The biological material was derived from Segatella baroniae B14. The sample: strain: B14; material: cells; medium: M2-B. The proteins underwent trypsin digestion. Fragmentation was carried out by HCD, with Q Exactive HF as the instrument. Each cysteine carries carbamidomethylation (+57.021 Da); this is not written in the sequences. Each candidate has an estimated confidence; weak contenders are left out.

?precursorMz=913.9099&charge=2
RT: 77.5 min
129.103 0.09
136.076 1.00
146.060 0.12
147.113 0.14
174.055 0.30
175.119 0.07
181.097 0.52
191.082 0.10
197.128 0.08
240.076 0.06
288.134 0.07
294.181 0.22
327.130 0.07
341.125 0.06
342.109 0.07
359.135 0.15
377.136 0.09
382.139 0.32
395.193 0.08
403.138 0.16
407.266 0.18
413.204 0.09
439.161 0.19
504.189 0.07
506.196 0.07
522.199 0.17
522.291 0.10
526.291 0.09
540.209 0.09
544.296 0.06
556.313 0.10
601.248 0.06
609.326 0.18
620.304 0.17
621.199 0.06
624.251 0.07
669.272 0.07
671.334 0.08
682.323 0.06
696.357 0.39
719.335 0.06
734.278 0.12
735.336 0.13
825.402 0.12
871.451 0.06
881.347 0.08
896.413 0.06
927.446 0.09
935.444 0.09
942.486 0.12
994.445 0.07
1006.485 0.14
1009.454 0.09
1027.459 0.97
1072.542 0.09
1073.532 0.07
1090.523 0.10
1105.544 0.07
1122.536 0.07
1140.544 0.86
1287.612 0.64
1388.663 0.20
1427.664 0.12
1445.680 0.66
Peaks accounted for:
| m/z | ion |
|---|---|
| 129.103 | y1-H2O |
| 136.076 | imm(Y) |
| 147.113 | y1 |
| 294.181 | y2 |
| 382.139 | b2 |
| 407.266 | y3 |
| 413.204 | y7++ |
| 439.161 | b3 |
| 522.199 | b4-H2O |
| 522.291 | y4 |
| 540.209 | b4 |
| 609.326 | y5 |
| 669.272 | b5-H2O |
| 696.357 | y6 |
| 825.402 | y7 |
| 1009.454 | y9-H2O |
| 1027.459 | y9 |
| 1122.536 | y10-H2O |
| 1140.544 | y10 |
| 1287.612 | y11 |
| 1388.663 | y12 |
| 1427.664 | y13-H2O |
| 1445.680 | y13 |
Call: YW[+31.9898]GTFLDSESSDLFK
Est. probability: 90%
Modified residues: dioxidation on W2
Elemental formula: C84H115N17O29
Calculated monoisotopic mass: 1825.8047 Da
Bonds covered: 12 of 14
Protein match: Putative tetratricopeptide repeat domain protein (PBR_1916, D8DZ11)
Location: 159-173
Measured neutral mass: 1825.805 Da